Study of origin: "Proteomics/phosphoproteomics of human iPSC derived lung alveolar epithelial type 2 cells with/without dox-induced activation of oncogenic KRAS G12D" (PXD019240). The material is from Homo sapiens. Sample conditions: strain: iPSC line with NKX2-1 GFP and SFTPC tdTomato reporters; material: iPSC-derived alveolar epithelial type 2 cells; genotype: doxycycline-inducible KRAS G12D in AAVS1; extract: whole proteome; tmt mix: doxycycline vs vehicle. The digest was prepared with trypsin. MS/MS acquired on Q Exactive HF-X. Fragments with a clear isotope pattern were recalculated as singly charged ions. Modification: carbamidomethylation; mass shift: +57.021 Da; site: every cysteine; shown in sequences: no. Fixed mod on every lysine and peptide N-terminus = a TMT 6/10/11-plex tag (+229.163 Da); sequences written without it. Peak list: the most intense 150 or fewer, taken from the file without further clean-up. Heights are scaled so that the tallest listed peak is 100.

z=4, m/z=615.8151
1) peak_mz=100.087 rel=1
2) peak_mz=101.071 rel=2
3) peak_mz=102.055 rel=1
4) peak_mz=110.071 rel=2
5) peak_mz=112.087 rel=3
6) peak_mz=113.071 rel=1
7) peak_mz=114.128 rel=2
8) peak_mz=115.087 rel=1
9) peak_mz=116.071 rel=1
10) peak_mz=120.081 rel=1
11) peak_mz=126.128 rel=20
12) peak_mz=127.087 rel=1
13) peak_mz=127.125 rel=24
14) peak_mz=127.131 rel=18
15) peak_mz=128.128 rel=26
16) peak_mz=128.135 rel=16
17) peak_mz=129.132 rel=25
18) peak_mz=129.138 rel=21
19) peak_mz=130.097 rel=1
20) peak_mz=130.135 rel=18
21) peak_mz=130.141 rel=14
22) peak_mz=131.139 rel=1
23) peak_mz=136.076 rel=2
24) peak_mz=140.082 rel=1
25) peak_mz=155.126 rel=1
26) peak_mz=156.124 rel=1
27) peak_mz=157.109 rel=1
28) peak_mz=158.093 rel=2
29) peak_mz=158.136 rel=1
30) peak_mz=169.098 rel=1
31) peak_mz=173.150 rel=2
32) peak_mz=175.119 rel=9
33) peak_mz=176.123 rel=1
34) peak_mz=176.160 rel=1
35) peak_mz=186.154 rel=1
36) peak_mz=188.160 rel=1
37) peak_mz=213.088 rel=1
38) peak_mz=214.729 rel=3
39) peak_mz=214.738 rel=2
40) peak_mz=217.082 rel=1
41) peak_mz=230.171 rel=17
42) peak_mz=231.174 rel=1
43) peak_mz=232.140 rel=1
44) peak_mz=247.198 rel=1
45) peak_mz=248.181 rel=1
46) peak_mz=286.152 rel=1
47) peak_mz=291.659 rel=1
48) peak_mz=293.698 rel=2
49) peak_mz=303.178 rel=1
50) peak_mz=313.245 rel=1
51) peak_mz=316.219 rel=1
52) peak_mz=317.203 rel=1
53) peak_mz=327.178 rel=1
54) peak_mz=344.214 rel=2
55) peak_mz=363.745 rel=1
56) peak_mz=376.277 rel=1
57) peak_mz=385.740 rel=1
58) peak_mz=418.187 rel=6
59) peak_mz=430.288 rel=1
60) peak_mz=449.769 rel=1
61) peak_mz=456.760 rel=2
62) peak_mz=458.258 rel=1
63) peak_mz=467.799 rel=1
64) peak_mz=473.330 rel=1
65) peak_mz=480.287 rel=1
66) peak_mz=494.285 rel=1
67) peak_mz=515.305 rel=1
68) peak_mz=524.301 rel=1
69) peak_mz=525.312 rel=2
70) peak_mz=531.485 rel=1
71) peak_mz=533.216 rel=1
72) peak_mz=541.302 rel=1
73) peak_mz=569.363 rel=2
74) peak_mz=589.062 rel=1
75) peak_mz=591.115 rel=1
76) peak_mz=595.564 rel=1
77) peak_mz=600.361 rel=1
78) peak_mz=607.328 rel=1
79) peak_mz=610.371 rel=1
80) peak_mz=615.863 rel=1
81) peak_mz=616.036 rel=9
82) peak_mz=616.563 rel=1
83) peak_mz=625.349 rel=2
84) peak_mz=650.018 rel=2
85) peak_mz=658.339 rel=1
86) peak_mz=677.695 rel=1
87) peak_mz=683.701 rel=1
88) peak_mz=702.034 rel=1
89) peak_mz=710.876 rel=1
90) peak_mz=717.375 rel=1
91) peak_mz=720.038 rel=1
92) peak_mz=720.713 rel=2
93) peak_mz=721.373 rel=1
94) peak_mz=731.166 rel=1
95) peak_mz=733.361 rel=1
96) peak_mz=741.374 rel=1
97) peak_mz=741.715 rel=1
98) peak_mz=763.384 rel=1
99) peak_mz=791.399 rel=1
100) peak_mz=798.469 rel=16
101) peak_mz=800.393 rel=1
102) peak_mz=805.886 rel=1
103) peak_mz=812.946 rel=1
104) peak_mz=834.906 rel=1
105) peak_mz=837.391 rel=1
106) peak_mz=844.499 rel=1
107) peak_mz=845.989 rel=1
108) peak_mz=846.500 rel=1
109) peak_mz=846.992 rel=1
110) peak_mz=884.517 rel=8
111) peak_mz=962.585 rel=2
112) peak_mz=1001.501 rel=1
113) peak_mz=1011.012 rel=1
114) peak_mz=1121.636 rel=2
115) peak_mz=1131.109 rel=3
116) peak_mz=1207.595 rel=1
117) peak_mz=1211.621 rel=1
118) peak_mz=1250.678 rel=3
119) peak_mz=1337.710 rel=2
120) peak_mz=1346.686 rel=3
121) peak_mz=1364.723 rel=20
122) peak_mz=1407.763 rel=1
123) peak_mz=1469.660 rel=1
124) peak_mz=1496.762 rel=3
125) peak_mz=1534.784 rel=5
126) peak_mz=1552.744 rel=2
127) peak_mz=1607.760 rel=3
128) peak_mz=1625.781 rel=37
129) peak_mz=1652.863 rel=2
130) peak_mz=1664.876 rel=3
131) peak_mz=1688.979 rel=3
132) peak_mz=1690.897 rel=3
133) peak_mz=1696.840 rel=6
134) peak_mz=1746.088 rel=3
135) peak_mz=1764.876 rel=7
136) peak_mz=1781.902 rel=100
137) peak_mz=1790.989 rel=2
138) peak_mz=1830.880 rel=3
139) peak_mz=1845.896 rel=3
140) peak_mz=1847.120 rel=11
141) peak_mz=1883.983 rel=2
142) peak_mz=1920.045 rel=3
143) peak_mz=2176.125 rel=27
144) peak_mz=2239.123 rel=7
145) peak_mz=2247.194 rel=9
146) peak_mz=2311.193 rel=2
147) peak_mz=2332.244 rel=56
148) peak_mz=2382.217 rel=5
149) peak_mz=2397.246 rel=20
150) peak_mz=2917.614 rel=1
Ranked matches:
#1 SIRPDNM[+15.9949]SEYSKQM[+15.9949]QR: 0.90
Calculated monoisotopic mass: 2459.2303 Da
Mass error: +0.4 ppm
Intensity explained: 35%
Backbone bonds with an ion: 7 of 15
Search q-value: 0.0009
Measured neutral mass: 2459.231 Da
Residues whose order the peaks leave open: P4-D5, M7-M14
Fragment annotation: 128.13 -> reporter, 129.13 -> reporter, 127.13 -> reporter, 129.14 -> reporter, 126.13 -> reporter, 127.13 -> reporter, 130.14 -> reporter, 230.17 -> cleaved tag, 128.14 -> reporter, 798.47 -> b5+, 130.14 -> reporter, 175.12 -> y1+, 112.09 -> R-NH3 immonium, 1250.68 -> y8-CH4SO+, 158.09 -> y1-NH3+, 1121.64 -> y7-CH4SO+, 569.36 -> b3-NH3+, 136.08 -> Y immonium, 101.07 -> Q immonium, 1337.71 -> y9-CH4SO+, 293.70 -> b3++, 456.76 -> b6++, 131.14 -> reporter, 1211.62 -> b9-CH4SO+, 231.17 -> cleaved tag isotope, 430.29 -> b2+, 303.18 -> y2+, 176.12 -> y1+ isotope, 286.15 -> y2-NH3+, 157.11 -> y1-H2O+, 317.20 -> b1+, 102.06 -> E immonium